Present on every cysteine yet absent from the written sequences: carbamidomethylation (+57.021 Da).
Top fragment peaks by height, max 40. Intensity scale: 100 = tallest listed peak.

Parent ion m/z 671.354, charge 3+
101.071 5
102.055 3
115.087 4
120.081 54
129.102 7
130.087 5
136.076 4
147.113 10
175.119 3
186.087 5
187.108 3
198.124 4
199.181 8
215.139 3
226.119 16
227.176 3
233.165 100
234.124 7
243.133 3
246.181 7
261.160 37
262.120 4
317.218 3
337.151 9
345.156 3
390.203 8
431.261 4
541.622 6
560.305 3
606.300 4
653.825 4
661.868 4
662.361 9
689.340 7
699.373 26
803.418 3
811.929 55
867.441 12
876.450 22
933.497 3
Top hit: FIEPQPIREDQVENAVK, confident, 99%
PTMs: none; Calculated mass: 2011.0375 Da; Share of listed intensity explained: 83%; Bonds covered: 8 of 16; Neutral mass: 2011.040 Da; Order not shown by the fragments: F1-I2, P4-Q5, P6-V12
Ion assignments: imm Q = 101.071, imm E = 102.055, imm F = 120.081, y1-H2O = 129.102, y1-NH3 = 130.087, y1 = 147.113, int(NA) = 186.087, int(PQ-CO) = 198.124, int(IE-CO) = 215.139, int(PQ) = 226.119, a2 = 233.165, int(IE) = 243.133, y2 = 246.181, b2 = 261.160, y3 = 317.218, b3 = 390.203, y4 = 431.261, y14^3 = 541.622, y5 = 560.305, y12^2 = 699.373, y14-NH3^2 = 803.418, y14^2 = 811.929, y15-H2O^2 = 867.441, y15^2 = 876.450

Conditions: This sample is of Marchantia polymorpha origin. The peptides come from proteins digested with trypsin. Mass spectrometer: Q Exactive. Fragmentation method: HCD.